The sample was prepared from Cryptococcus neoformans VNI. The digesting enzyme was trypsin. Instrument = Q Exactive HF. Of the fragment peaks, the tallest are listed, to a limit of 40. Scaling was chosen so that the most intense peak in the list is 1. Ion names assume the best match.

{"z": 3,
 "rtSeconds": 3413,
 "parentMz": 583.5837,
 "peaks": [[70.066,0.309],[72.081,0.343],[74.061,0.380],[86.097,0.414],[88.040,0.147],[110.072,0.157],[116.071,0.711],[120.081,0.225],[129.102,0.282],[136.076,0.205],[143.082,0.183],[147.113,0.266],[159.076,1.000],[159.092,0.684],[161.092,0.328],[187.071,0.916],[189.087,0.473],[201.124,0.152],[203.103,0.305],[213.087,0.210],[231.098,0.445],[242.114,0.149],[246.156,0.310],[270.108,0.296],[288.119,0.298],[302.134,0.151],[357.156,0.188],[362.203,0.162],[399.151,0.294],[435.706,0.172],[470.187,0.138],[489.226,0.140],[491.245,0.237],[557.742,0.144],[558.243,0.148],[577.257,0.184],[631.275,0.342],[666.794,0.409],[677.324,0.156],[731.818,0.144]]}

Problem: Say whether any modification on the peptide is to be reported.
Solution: No, nothing to report.

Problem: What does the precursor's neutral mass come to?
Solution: The neutral mass is 1747.729 Da, from (m/z − 1.00728) × 3.

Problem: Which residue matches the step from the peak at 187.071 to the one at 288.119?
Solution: A difference of 101.048 is observed; it matches threonine (T), residue mass 101.048.

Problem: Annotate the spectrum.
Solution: 246.156 y2 +AR; 577.257 y5 +SDE; 435.706 y8 2+ +VGH; 557.742 y10 2+ +ED; 631.275 y11 2+ +F; 666.794 y12 2+ +A; 187.071 b2 +DA; 288.119 b3 +T; 270.108 b3-H2O; 399.151 b4-H2O; 470.187 b5-H2O; 88.040 a1; 159.076 a2; 203.103 internal-TE-CO; 213.087 internal-TE-H2O; 231.098 internal-TE; 302.134 internal-ATE; 72.081 imm(V); 74.061 imm(T); 110.072 imm(H); 120.081 imm(F); 558.243 y10 2+ isotope

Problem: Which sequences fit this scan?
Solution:
* DATEAFEDVGHSDEAR: 99%

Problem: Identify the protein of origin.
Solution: Cytochrome b5 (CNAG_05554, J9VZW0), residues 86 to 101.

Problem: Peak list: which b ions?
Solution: b2 and b3.